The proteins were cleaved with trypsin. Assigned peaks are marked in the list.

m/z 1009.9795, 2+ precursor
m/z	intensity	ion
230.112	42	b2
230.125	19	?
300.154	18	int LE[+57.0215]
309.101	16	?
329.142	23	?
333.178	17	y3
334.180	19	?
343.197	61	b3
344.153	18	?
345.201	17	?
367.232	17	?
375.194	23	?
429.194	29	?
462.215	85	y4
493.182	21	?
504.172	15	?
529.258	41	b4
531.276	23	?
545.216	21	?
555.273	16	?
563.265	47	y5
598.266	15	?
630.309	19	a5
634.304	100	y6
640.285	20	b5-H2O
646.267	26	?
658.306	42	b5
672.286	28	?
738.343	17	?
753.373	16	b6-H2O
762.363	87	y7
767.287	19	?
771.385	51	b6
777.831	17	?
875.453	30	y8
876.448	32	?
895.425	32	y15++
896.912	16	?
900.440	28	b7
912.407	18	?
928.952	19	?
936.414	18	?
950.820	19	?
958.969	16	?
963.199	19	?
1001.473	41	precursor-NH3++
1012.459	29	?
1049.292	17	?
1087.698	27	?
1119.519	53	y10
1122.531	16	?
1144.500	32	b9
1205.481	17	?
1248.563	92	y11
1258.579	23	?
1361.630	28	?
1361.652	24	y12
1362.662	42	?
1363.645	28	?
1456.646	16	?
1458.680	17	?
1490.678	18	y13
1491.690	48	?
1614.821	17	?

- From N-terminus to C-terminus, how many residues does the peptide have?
  Number of residues: 17.

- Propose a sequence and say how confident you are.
  * TQLE[+57.0215]ELEDELQATEDAK (prob. 90%)

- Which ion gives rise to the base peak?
  Peak m/z 634.304 -> y6: the last 6 residues (ATEDAK), charge 1+.

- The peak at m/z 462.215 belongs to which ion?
  The signal at m/z 462.215 is annotated y4: the last 4 residues (EDAK), charge 1+.

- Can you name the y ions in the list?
  y3, y4, y5, y6, y7, y8, y10, y11, y12, y13 and y15.

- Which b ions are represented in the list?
  b2, b3, b4, b5, b6, b7 and b9.